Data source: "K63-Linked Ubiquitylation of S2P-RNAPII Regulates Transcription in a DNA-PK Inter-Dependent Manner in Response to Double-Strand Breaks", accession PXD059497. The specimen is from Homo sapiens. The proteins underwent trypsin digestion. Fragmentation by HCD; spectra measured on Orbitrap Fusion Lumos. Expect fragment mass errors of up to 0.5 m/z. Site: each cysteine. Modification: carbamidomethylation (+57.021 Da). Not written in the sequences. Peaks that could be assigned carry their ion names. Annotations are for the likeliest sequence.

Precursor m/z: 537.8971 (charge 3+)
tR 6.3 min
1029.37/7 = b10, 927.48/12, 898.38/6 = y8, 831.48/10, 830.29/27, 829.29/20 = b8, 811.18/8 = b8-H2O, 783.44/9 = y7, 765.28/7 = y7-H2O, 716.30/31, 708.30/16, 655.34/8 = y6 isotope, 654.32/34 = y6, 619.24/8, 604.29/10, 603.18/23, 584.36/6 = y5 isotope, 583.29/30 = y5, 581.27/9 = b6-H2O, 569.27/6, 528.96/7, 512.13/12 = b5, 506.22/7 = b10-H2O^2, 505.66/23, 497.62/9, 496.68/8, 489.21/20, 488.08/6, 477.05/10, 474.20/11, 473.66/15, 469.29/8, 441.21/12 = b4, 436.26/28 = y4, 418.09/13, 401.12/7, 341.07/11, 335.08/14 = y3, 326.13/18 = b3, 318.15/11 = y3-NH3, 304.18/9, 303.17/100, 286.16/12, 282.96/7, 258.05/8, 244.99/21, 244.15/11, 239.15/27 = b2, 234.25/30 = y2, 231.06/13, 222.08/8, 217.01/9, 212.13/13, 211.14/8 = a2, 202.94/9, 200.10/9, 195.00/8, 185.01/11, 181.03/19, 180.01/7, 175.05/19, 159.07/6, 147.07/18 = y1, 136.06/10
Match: THSDASDDEAFTTSK - 99%
Modifications: none
Calculated mass: 1610.6696 Da
Cleavages seen: 12 of 14
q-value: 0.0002
Protein: Rho GTPase-activating protein 5 (ARHGAP5, Q13017)
Residues: 1171-1185
Protein's organism: Homo sapiens
Precursor neutral mass: 1610.669 Da
Order not fixed by the main ion series: T1-H2, S6-D7